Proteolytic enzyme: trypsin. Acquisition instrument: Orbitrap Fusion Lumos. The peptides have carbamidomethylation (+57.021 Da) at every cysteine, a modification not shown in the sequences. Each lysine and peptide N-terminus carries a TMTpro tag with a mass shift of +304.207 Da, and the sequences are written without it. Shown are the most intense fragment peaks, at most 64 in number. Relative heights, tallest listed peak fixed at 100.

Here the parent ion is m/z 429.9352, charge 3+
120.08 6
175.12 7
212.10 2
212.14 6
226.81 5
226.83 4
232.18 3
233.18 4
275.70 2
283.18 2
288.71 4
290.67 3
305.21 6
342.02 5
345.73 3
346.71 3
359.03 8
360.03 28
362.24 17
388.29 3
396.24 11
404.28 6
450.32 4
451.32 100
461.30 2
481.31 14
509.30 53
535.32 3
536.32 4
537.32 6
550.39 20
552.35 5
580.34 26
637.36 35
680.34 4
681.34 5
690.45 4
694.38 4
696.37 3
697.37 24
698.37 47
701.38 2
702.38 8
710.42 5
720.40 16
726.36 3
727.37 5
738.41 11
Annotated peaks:
y(1)+ +K 451.32
y(2)+ +V 550.39
y(2)++ 275.70
b(1)+ +G 362.24
b(2)+ +F 509.30
b(3)+ +A 580.34
b(4)+ +G 637.36
b(5)+ +T 738.41
y(4)-H2O+ 690.45
y(4)-H2O++ 345.73
b(5)-H2O+ 720.40
a(2)+ 481.31
a(3)+ 552.35
a(5)+ 710.42
F immonium 120.08
cleaved tag 305.21
Possible sequences: {"GFAGTVK": "99%"}
PTMs: only the fixed ones
Precursor mass error: -0.5 ppm
Matched intensity: 59%
Cleavages seen: 6 of 6
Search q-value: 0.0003
Neutral mass: 1286.784 Da